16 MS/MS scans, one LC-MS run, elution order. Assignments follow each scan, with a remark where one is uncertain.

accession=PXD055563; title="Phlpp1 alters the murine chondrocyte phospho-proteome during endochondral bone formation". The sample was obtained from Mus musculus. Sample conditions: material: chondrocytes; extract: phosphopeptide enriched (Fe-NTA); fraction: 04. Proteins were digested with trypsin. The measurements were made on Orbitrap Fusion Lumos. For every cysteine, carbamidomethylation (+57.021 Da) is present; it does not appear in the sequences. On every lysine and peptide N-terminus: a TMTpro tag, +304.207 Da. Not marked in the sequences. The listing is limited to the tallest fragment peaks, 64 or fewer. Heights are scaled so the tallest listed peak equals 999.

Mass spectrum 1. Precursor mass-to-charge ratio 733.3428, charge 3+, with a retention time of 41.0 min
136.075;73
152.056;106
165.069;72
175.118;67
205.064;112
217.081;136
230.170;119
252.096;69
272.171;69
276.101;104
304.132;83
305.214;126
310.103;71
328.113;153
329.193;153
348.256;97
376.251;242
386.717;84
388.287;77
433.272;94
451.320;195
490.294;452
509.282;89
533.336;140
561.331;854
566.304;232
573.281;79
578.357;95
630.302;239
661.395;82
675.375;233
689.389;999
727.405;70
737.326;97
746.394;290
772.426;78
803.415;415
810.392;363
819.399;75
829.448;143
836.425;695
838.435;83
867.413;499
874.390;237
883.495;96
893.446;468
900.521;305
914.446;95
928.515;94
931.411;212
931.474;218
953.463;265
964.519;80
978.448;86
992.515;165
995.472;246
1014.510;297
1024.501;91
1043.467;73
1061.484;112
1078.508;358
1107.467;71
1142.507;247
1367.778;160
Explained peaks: nothing assigned
Shortlist: unassigned

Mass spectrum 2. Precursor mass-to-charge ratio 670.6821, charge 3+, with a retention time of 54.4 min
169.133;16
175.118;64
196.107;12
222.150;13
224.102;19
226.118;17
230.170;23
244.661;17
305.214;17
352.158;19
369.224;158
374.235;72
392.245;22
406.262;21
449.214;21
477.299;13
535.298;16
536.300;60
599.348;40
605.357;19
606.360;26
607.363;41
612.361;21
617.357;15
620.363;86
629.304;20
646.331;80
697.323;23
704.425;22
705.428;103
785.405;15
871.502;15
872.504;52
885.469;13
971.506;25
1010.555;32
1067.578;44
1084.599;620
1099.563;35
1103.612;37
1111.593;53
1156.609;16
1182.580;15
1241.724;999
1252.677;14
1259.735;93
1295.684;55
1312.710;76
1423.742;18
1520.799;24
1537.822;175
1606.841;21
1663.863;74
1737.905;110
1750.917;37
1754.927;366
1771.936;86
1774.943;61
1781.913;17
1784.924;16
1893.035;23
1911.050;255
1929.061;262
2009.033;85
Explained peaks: [(175.118, "y1"), (305.214, "whole tag"), (599.348, "b3-H3PO4"), (629.304, "y5-NH3"), (646.331, "y5"), (697.323, "b3"), (785.405, "y6-NH3"), (971.506, "y8-NH3"), (1010.555, "b7-H3PO4"), (1099.563, "y9-NH3"), (1295.684, "y11-NH3"), (1312.710, "y11"), (1423.742, "y12-NH3"), (1520.799, "y13-NH3"), (1537.822, "y13"), (2009.033, "parent")]
Shortlist:
1) S(ph)PQPVQSVRPPYNR at M+1 | fairly high

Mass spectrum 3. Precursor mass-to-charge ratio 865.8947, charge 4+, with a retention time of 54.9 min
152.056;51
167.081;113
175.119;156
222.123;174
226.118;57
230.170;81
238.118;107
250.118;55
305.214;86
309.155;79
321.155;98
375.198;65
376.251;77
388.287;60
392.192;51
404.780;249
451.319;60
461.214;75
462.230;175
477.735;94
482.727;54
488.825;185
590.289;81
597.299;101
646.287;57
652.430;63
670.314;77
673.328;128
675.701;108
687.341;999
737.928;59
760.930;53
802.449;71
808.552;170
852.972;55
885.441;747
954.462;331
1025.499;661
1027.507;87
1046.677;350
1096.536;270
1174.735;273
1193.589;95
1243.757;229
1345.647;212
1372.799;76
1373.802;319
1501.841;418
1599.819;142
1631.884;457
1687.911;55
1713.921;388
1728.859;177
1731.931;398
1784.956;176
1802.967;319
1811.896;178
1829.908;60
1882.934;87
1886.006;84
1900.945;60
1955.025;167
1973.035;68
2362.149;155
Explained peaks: [(175.119, "y1"), (226.118, "internal-PQ"), (305.214, "whole tag"), (375.198, "y3"), (376.251, "b1"), (404.780, "b2(2+)"), (462.230, "y4"), (477.735, "y9-H3PO4(2+)"), (488.825, "b4(2+)"), (590.289, "y5"), (597.299, "y12-H3PO4(2+)"), (646.287, "y12(2+)"), (670.314, "y6-NH3"), (687.341, "y6"), (760.930, "b9(2+)"), (808.552, "b2"), (885.441, "y8"), (954.462, "y9-H3PO4"), (1025.499, "y10-H3PO4"), (1096.536, "y11-H3PO4"), (1193.589, "y12-H3PO4"), (1373.802, "b8-H2O"), (1631.884, "b10-H2O")]
Shortlist:
1) AKPAAQSEEET(ph)ATS(ph)PAAS(ph)PTPQSAER | very low
2) AKPAAQS(ph)EEETATS(ph)PAAS(ph)PTPQSAER | very low
3) AKPAAQSEEETAT(ph)S(ph)PAAS(ph)PTPQSAER | very low
These differ only in where the modification sits.

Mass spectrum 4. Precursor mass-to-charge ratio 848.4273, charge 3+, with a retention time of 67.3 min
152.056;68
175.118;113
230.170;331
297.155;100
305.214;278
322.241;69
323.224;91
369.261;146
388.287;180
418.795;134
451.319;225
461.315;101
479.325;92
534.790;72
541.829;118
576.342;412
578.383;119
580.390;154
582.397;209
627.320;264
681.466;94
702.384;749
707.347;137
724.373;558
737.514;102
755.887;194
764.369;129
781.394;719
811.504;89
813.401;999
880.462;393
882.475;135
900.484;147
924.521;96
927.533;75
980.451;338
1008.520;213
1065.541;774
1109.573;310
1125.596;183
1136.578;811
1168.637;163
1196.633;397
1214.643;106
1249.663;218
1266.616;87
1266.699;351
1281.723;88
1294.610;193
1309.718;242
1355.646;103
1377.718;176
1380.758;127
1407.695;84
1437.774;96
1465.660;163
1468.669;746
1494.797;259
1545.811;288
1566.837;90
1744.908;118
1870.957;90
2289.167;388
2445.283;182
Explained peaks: [(175.118, "y1"), (297.155, "internal-PAGA"), (305.214, "whole tag"), (461.315, "b1"), (534.790, "b8-H3PO4(2+)"), (576.342, "b2"), (627.320, "y7"), (702.384, "b4-H3PO4"), (707.347, "y8-NH3"), (724.373, "y8"), (764.369, "y9-NH3"), (781.394, "y9"), (880.462, "y10"), (900.484, "b6-H3PO4"), (980.451, "b6-H2O"), (1008.520, "y12"), (1065.541, "y13"), (1125.596, "b9-H3PO4"), (1136.578, "y14"), (1196.633, "b10-H3PO4"), (1249.663, "y15"), (1266.616, "a10"), (1294.610, "b10"), (1309.718, "b11-H3PO4"), (1377.718, "y17"), (1380.758, "b12-H3PO4"), (1407.695, "b11"), (1437.774, "b13-H3PO4"), (1494.797, "b14-H3PO4"), (1545.811, "y19")]
Shortlist:
1) RN(deam)GS(ph)PTPAGALAGGAVGPPGGPGSR | fairly high

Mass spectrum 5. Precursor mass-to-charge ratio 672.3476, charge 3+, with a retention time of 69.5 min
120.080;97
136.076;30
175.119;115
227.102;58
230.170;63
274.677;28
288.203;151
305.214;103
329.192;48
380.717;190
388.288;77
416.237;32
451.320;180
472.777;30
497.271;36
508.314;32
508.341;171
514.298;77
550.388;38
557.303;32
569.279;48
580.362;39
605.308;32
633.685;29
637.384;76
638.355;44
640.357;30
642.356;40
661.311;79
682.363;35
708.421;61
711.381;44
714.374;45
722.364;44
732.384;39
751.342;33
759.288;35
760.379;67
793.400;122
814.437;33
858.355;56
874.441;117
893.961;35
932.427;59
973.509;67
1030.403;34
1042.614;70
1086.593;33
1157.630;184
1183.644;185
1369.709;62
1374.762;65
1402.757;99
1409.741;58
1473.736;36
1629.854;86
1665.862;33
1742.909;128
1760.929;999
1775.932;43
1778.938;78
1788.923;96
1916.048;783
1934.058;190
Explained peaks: [(136.076, "imm(Y)"), (175.119, "y1"), (274.677, "b2(2+)"), (288.203, "y2"), (305.214, "whole tag"), (380.717, "b4(2+)"), (416.237, "b5(2+)"), (472.777, "b6(2+)"), (497.271, "y4-NH3"), (514.298, "y4"), (638.355, "b9-H3PO4(2+)"), (642.356, "y5"), (711.381, "y6-H3PO4"), (814.437, "b5-NH3"), (874.441, "y7-H3PO4"), (973.509, "y8-H3PO4"), (1086.593, "y9-H3PO4"), (1157.630, "y10-H3PO4"), (1369.709, "y12-H3PO4"), (1629.854, "b12-H3PO4")]
Shortlist:
1) SRPDALVYS(ph)QPEIR | high

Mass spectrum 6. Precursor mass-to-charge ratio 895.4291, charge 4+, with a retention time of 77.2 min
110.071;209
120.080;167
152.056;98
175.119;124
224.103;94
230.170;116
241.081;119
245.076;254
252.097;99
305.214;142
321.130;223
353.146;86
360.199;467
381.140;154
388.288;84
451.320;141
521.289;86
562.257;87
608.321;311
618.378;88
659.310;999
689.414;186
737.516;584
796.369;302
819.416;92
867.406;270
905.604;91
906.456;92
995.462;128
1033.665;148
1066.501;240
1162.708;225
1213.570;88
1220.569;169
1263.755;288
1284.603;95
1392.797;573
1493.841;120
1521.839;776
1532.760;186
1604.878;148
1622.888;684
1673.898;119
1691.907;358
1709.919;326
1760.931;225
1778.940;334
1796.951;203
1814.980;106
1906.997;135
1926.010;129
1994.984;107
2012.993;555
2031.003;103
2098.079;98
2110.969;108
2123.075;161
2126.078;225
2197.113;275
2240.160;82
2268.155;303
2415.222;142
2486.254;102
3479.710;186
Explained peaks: [(110.071, "imm(H)"), (120.080, "imm(F)"), (175.119, "y1"), (305.214, "whole tag"), (360.199, "y3"), (521.289, "b2"), (608.321, "b3"), (819.416, "b5"), (906.456, "b6"), (1220.569, "b9"), (1532.760, "b12"), (2012.993, "b18-H2O"), (2031.003, "b18"), (2126.078, "b19-H2O"), (2197.113, "b20-H2O"), (2268.155, "b21-H2O"), (2415.222, "b22-H2O"), (2486.254, "b23-H2O")]
Shortlist:
1) SESPNSQADVGRPLSGSGIAAFAQAHPS(ph)N(deam)GQR | medium

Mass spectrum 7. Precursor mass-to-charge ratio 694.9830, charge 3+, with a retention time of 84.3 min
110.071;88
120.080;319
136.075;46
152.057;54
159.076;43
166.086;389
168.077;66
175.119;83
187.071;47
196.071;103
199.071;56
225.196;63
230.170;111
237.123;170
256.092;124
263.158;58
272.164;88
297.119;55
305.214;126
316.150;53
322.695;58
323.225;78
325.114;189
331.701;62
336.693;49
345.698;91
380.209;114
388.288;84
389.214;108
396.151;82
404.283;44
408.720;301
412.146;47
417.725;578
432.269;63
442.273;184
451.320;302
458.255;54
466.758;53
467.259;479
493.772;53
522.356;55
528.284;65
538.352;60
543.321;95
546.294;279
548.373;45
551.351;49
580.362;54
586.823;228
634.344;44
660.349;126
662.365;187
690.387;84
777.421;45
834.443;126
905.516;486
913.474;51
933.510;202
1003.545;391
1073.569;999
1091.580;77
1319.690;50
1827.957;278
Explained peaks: [(110.071, "imm(H)"), (120.080, "imm(F)"), (159.076, "internal-AS"), (166.086, "y1"), (187.071, "internal-GE"), (237.123, "y2"), (263.158, "b2-H2O(2+)"), (272.164, "b2(2+)"), (305.214, "whole tag"), (316.150, "internal-SVE"), (336.693, "b3-H2O(2+)"), (345.698, "b3(2+)"), (380.209, "b4-H2O(2+)"), (389.214, "b4(2+)"), (408.720, "b5-H2O(2+)"), (417.725, "b5(2+)"), (442.273, "b1"), (458.255, "b6-H2O(2+)"), (467.259, "b6(2+)"), (493.772, "b7-H2O(2+)"), (543.321, "b2"), (546.294, "b8(2+)"), (586.823, "b9-H2O(2+)"), (660.349, "b10(2+)"), (690.387, "b3"), (777.421, "b4"), (834.443, "b5"), (905.516, "a6"), (933.510, "b6"), (1073.569, "b8-H2O"), (1091.580, "b8"), (1319.690, "b10")]
Shortlist:
1) HTFSGVASVESS(ph)SGEAF | very low
2) HTFSGVASVESSS(ph)GEAF | very low
3) HTFSGVASVES(ph)SSGEAF | very low
These differ only in where the modification sits.

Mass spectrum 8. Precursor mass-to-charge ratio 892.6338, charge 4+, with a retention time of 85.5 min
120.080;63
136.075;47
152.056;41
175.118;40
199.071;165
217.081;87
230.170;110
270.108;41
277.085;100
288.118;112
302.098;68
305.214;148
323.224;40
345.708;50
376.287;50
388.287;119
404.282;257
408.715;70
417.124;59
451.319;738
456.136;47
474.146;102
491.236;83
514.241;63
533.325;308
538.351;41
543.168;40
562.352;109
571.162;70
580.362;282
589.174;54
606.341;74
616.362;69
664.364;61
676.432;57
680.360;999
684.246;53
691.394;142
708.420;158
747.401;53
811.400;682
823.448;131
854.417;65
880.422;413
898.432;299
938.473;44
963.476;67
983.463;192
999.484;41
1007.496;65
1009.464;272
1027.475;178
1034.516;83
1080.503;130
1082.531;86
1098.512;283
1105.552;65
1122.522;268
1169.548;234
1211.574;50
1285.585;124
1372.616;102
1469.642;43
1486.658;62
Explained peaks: [(136.075, "imm(Y)"), (199.071, "internal-SE-H2O"), (217.081, "internal-SE"), (270.108, "internal-SEA-H2O"), (277.085, "internal-EM(ox)"), (288.118, "internal-SEA"), (302.098, "internal-GED"), (305.214, "whole tag"), (345.708, "y3-H2O(2+)"), (376.287, "a1"), (404.282, "b1"), (451.319, "y1"), (533.325, "b2"), (562.352, "y2-H2O"), (580.362, "y2"), (616.362, "b3-CH4SO"), (680.360, "b3"), (691.394, "y3-NH3"), (708.420, "y3"), (747.401, "b4-CH4SO"), (811.400, "b4"), (823.448, "y4"), (880.422, "b5-H2O"), (898.432, "b5"), (938.473, "y5"), (963.476, "b6-CH4SO"), (999.484, "a6"), (1007.496, "y6-H3PO4"), (1009.464, "b6-H2O"), (1027.475, "b6"), (1034.516, "b7-CH4SO"), (1080.503, "b7-H2O"), (1098.512, "b7"), (1105.552, "b8-CH4SO"), (1122.522, "y7-H3PO4"), (1169.548, "b8"), (1285.585, "y8-H3PO4"), (1372.616, "y9-H3PO4"), (1486.658, "y10-H3PO4")]
Shortlist:
1) VEM(ox)MSEAALN(deam)GNGEDLNSYDS(ph)DDQEK at M+1 | low
2) VEM(ox)MSEAALNGN(deam)GEDLNSYDS(ph)DDQEK at M+1 | low

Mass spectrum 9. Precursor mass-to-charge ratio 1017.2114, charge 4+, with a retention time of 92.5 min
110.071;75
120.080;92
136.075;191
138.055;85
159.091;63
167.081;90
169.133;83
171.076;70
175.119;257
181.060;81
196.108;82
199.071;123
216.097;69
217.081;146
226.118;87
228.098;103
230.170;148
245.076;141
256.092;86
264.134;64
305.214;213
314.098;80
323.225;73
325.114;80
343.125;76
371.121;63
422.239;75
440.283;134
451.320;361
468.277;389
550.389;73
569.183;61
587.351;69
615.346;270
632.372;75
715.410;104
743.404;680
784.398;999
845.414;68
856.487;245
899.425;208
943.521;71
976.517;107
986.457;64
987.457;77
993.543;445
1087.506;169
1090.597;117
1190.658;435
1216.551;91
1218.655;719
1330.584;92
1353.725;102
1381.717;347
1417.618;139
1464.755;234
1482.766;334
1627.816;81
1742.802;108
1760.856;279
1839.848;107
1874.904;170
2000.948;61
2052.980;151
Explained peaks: [(120.080, "imm(F)"), (136.075, "imm(Y)"), (159.091, "imm(W)"), (175.119, "y1"), (216.097, "internal-QS"), (226.118, "internal-PQ"), (305.214, "whole tag"), (422.239, "internal-PPVQ"), (784.398, "y6"), (899.425, "y7"), (976.517, "b6-NH3"), (986.457, "y8"), (987.457, "y8 isotope"), (993.543, "b6"), (1087.506, "y9"), (1090.597, "b7"), (1190.658, "a8"), (1216.551, "y10"), (1218.655, "b8"), (1330.584, "y11"), (1353.725, "a9"), (1381.717, "b9"), (1417.618, "y12"), (1464.755, "b10-H2O"), (1482.766, "b10"), (1839.848, "b12")]
Shortlist:
1) RPYTGNPQYTY(ph)NNWSPPVQSNETSN(deam)GYFLER at M+1 | fairly high

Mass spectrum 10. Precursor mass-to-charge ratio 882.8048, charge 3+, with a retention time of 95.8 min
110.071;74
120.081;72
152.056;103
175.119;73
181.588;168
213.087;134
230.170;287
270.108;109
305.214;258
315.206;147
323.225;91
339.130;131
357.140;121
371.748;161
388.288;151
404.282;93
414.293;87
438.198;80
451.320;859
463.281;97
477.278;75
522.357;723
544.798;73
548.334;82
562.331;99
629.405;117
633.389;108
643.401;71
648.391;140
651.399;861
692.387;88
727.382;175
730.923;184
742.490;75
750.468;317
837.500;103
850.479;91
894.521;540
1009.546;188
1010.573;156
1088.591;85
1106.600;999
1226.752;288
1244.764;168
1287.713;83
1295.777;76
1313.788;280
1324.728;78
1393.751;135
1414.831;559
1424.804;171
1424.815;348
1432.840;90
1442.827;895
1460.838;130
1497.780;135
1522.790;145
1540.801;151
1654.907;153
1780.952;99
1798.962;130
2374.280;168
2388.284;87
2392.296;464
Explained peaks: [(213.087, "internal-PN(deam)"), (270.108, "internal-PN(deam)G"), (305.214, "whole tag"), (315.206, "b3-H3PO4(2+)"), (357.140, "internal-PN(deam)GS"), (371.748, "b4-H3PO4(2+)"), (404.282, "b1"), (451.320, "y1"), (477.278, "b5(2+)"), (522.357, "y2"), (544.798, "y8-H2O(2+)"), (562.331, "b7(2+)"), (629.405, "b3-H3PO4"), (633.389, "y3-H2O"), (651.399, "y3"), (727.382, "b3"), (742.490, "b4-H3PO4"), (750.468, "y4"), (837.500, "y5"), (894.521, "y6"), (1009.546, "y7"), (1010.573, "b6"), (1088.591, "y8-H2O"), (1106.600, "y8"), (1226.752, "b9-H3PO4"), (1313.788, "b10-H3PO4"), (1324.728, "b9"), (1393.751, "b10-H2O"), (1442.827, "b11-H3PO4"), (1522.790, "b11-H2O"), (1540.801, "b11"), (1654.907, "b13-H3PO4"), (1798.962, "b15-H3PO4")]
Shortlist:
1) VRS(ph)LLGLSNSEPN(deam)GSVEAK | fairly high

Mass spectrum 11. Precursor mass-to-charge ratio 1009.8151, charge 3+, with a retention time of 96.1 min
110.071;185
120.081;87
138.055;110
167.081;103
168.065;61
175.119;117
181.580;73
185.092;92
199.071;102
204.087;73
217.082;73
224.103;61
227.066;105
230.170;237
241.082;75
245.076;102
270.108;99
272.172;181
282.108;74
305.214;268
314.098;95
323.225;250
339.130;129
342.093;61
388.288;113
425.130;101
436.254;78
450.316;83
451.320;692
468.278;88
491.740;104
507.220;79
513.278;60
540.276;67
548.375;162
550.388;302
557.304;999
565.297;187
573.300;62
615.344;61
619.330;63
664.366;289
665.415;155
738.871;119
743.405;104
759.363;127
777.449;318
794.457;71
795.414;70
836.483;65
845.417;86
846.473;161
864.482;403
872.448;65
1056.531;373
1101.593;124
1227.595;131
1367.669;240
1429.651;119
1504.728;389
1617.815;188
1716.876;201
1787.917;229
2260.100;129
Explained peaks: [(175.119, "y1"), (272.172, "y2"), (305.214, "whole tag"), (436.254, "b1"), (540.276, "y5-NH3"), (557.304, "y5"), (565.297, "b2"), (664.366, "b3"), (759.363, "y7"), (777.449, "b4"), (836.483, "a5"), (846.473, "b5-H2O"), (864.482, "b5"), (872.448, "y8"), (1056.531, "y10"), (1101.593, "b8-H3PO4"), (1227.595, "y12"), (1429.651, "y14")]
Shortlist:
1) MEVLSPAS(ph)P(ox)GDLSDGNPSLSDPSTPR at M+1 | fairly high

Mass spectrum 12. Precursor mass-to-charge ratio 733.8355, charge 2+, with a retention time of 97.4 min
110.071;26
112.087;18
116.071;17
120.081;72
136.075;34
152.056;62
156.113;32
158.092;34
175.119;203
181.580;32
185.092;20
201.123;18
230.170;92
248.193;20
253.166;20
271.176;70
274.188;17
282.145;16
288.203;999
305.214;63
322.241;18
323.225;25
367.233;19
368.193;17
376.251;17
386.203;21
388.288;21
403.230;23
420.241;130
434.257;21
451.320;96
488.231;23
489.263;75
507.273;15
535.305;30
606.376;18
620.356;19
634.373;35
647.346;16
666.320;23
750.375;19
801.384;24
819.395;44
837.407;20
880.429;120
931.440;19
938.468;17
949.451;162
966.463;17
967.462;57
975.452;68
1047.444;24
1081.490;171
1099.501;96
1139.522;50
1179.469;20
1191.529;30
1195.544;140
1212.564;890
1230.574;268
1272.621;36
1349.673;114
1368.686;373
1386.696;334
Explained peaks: [(112.087, "imm(R-NH3)"), (120.081, "imm(F)"), (158.092, "y1-NH3"), (175.119, "y1"), (271.176, "y2-NH3"), (288.203, "y2"), (305.214, "whole tag"), (386.203, "y3-NH3"), (403.230, "y3"), (420.241, "b1"), (489.263, "b2-H2O"), (507.273, "b2"), (750.375, "b4"), (819.395, "b5-H3PO4"), (949.451, "y8-H3PO4"), (966.463, "b6-H3PO4"), (1081.490, "b7-H3PO4"), (1179.469, "b7")]
Shortlist:
1) DSWGS(ph)FDLR | fairly high
2) DS(ph)WGSFDLR | very low
These differ only in where the modification sits.

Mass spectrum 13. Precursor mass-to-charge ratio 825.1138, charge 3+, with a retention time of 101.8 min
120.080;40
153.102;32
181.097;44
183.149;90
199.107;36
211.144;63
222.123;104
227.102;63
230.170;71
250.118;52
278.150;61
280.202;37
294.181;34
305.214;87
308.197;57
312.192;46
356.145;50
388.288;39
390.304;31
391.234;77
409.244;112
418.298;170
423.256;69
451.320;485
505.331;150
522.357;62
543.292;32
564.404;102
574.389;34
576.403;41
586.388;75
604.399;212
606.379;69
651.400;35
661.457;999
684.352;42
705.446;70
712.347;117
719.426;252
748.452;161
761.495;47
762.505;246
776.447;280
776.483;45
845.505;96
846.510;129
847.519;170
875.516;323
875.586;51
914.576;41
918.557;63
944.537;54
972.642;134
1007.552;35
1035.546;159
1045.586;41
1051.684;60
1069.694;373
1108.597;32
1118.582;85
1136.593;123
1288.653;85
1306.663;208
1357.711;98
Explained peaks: [(181.097, "internal-TP-H2O"), (183.149, "internal-PL-CO"), (199.107, "internal-TP"), (211.144, "internal-PL"), (294.181, "internal-PLT-H2O"), (305.214, "whole tag"), (308.197, "internal-PPL"), (312.192, "internal-PLT"), (390.304, "a1"), (409.244, "internal-TPPL"), (418.298, "b1"), (451.320, "y1"), (505.331, "b2"), (564.404, "y2"), (576.403, "a3"), (586.388, "b3-H2O"), (604.399, "b3"), (661.457, "y3"), (719.426, "b4"), (748.452, "a5"), (762.505, "y4"), (776.447, "b5"), (847.519, "a6"), (875.516, "b6"), (875.586, "y5"), (972.642, "y6"), (1007.552, "a7"), (1035.546, "b7"), (1051.684, "y7-H2O"), (1069.694, "y7"), (1118.582, "b8-H3PO4"), (1306.663, "b10-H3PO4")]
Shortlist:
1) LSVN(deam)GVCT(ph)STPPLTPIK | fairly high

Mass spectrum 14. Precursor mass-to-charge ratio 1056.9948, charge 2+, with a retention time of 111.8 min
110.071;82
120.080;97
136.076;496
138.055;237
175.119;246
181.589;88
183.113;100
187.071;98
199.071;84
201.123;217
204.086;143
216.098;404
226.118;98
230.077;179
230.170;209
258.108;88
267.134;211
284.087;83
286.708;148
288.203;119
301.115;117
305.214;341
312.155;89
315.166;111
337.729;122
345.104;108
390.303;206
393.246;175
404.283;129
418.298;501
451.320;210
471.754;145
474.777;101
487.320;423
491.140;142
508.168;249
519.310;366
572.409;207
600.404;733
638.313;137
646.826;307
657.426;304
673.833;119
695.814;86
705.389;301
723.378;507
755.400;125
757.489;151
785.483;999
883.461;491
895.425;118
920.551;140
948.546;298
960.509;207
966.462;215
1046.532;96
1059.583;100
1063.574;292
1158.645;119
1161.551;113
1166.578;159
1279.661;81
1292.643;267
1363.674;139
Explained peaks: [(120.080, "imm(F)"), (136.076, "imm(Y)"), (183.113, "internal-VT-H2O"), (187.071, "internal-DA"), (201.123, "internal-VT"), (216.098, "internal-SQ"), (230.077, "internal-DN"), (258.108, "internal-DAA"), (267.134, "y2"), (301.115, "internal-NDA"), (305.214, "whole tag"), (315.166, "internal-SQV"), (345.104, "internal-DND"), (390.303, "a1"), (418.298, "b1"), (487.320, "b2-H3PO4"), (508.168, "internal-YDND"), (600.404, "b3-H3PO4"), (657.426, "b4-H3PO4"), (755.400, "b4"), (785.483, "b5-H3PO4"), (883.461, "b5"), (948.546, "b6-H3PO4"), (1046.532, "b6"), (1063.574, "b7-H3PO4"), (1161.551, "b7"), (1292.643, "b9-H3PO4"), (1363.674, "b10-H3PO4")]
Shortlist:
1) LS(ph)IGQYDNDAASQVTF | high

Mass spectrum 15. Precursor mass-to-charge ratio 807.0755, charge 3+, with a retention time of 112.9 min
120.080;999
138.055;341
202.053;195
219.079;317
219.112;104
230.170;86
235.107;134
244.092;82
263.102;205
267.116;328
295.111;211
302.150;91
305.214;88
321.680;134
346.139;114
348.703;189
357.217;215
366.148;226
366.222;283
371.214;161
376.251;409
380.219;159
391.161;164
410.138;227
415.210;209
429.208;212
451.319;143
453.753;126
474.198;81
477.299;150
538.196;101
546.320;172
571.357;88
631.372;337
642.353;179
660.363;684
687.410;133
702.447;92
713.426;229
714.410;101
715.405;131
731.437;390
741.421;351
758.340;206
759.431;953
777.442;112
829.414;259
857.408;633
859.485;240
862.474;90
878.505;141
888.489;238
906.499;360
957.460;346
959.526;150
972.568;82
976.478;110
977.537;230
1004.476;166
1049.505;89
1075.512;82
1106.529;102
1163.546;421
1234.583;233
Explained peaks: [(305.214, "whole tag"), (571.357, "y5"), (631.372, "b4-H3PO4"), (859.485, "b6-H3PO4"), (957.460, "b6"), (972.568, "b7-H3PO4"), (1004.476, "y20-H2O(2+)"), (1049.505, "y10"), (1106.529, "y11"), (1163.546, "y12"), (1234.583, "y13")]
Shortlist:
1) SGS(ph)IVELLAGGGSSCSPVLSR at M+2 | low
2) S(ph)GSIVELLAGGGSSCSPVLSR at M+2 | very low
These differ only in where the modification sits.

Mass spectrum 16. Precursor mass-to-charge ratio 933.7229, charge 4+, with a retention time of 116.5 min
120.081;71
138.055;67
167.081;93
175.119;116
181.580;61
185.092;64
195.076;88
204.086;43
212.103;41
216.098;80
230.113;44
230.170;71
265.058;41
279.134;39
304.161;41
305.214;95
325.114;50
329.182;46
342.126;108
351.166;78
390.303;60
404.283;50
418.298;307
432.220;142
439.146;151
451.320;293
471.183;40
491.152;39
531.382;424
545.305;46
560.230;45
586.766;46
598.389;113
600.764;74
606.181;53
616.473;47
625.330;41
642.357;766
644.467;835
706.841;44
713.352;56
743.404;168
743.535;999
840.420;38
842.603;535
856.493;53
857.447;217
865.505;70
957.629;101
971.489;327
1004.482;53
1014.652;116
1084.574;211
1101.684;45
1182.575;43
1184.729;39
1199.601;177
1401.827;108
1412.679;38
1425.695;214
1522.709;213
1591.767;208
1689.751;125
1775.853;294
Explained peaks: [(167.081, "internal-PS-H2O"), (175.119, "y1"), (185.092, "internal-PS"), (212.103, "internal-TQ-H2O"), (216.098, "internal-TN"), (230.113, "internal-TQ"), (265.058, "internal-PS(ph)"), (304.161, "y2"), (305.214, "whole tag"), (329.182, "internal-TNL"), (390.303, "a1"), (418.298, "b1"), (432.220, "y4"), (491.152, "internal-PS(ph)PE"), (531.382, "b2"), (545.305, "y5"), (606.181, "internal-PS(ph)PED"), (616.473, "a3"), (625.330, "y6-NH3"), (642.357, "y6"), (644.467, "b3"), (713.352, "y13(2+)"), (743.404, "y7"), (743.535, "b4"), (840.420, "y8-NH3"), (842.603, "b5"), (857.447, "y8"), (957.629, "b6"), (971.489, "y9"), (1014.652, "b7"), (1084.574, "y10"), (1101.684, "b8"), (1182.575, "y11-NH3"), (1184.729, "b9-H2O"), (1199.601, "y11"), (1401.827, "b11"), (1425.695, "y13"), (1591.767, "y15-H3PO4"), (1689.751, "y15"), (1775.853, "y17-H3PO4")]
Shortlist:
1) ILLVVN(deam)GSTQATNLEPSPS(ph)PEDLNNTPLGAER | fairly high